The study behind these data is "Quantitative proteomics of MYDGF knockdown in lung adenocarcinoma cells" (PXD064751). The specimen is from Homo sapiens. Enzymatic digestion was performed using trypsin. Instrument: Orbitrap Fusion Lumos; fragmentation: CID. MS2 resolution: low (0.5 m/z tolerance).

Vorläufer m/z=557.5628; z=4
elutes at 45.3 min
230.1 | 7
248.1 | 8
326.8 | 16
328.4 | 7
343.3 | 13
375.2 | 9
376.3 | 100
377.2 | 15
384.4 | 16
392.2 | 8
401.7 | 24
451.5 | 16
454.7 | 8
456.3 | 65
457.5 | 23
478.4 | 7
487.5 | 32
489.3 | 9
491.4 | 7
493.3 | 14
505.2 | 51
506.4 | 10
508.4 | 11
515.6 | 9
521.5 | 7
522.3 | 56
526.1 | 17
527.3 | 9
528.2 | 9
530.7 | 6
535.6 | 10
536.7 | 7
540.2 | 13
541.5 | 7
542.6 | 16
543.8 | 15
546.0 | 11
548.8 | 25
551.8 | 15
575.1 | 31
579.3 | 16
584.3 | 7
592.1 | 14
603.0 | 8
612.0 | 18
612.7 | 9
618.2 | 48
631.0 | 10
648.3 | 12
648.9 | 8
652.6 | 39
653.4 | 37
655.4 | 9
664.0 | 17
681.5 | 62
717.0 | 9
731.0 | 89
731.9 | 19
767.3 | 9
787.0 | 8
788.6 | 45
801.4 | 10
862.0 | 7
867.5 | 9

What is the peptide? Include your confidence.
[TMT6plex]-ALLQM[Oxidation]VQQFGVDFEK[TMT6plex]
Match confidence: near certain

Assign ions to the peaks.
[(376.3, "y1"), (505.2, "y2"), (326.8, "y3++"), (767.3, "y4"), (384.4, "y4++"), (664.0, "y9++"), (787.0, "y11++"), (527.3, "b3"), (655.4, "b4"), (515.6, "b7++"), (579.3, "b8++"), (653.4, "b9++"), (681.5, "b10++"), (731.0, "b11++"), (788.6, "b12++"), (862.0, "b13++"), (377.2, "y1 M+1"), (506.4, "y2 M+1")]

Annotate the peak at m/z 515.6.
Assignment for m/z 515.6: b7++, i.e. the first 7 residues (ALLQMVQ), charge 2+.

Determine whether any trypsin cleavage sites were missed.
The peptide contains none.